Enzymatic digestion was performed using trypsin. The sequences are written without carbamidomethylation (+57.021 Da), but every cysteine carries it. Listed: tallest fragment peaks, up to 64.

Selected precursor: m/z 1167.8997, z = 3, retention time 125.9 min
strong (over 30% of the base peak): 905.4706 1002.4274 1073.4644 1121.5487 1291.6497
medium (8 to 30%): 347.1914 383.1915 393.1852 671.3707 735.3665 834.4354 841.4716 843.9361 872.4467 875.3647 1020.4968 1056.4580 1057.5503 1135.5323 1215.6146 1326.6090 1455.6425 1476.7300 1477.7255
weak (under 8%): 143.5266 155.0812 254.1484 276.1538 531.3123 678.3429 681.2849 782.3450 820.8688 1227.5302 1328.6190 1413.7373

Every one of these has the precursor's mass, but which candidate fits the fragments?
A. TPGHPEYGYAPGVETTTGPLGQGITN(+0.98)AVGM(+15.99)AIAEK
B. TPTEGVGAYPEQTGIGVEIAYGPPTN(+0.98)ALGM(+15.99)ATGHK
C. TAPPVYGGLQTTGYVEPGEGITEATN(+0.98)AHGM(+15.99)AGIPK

A; TPGHPEYGYAPGVETTTGPLGQGITN(+0.98)AVGM(+15.99)AIAEK. Counting the matched b and y ions gives 20 for A, 1 for B and 0 for C.

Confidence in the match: 0.99
Fragment annotation:
276.1538 → y2
347.1914 → y3
531.3123 → y5
678.3429 → y6
735.3665 → y7
834.4354 → y8
905.4706 → y9
1020.4968 → y10
1121.5487 → y11
1291.6497 → y13
1476.7300 → y15
843.9361 → y17²⁺
872.4467 → y18²⁺
393.1852 → b4
782.3450 → b7
1002.4274 → b9
1073.4644 → b10
1227.5302 → b12
1326.6090 → b13
1455.6425 → b14
671.3707 → y7-CH4SO
841.4716 → y9-CH4SO
1057.5503 → y11-CH4SO
155.0812 → internal PG
254.1484 → internal PGV
383.1915 → internal PGVE
681.2849 → internal PEYGYA
1477.7255 → y15+i